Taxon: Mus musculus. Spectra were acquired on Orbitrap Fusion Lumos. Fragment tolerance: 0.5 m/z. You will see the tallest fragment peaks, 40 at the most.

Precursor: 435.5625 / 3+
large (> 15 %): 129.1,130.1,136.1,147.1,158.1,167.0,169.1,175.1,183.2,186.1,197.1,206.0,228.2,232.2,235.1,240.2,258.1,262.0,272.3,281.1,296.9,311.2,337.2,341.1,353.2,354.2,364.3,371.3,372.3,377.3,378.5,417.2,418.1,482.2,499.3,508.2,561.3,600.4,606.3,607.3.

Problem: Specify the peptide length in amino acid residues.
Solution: 11 residues in total.

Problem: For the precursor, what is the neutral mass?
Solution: It is 1303.666 Da, since (m/z − 1.00728) × 3 gives that value.

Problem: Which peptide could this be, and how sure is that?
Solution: {"KVS(+79.97)PNVTQPVR": 0.99}

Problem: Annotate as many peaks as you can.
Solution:
y1: 175.1
y3: 371.3
y3^2+: 186.1
y4: 499.3
y5: 600.4
b2: 228.2
b5: 606.3
y1-NH3: 158.1
y3-NH3: 354.2
y4-NH3: 482.2
b6-H3PO4: 607.3
b6^2+ or y3-H2O: 353.2
y3 isotope: 372.3

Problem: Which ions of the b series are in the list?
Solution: b2 and b5.

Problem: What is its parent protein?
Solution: Polynucleotide 5'-hydroxyl-kinase NOL9 (Nol9, Q3TZX8), residues 126 to 136.

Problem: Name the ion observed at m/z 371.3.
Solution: m/z 371.3 is identified as y3, representing the last 3 residues (PVR), charge 1+.

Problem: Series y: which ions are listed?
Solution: y1, y3, y4 and y5.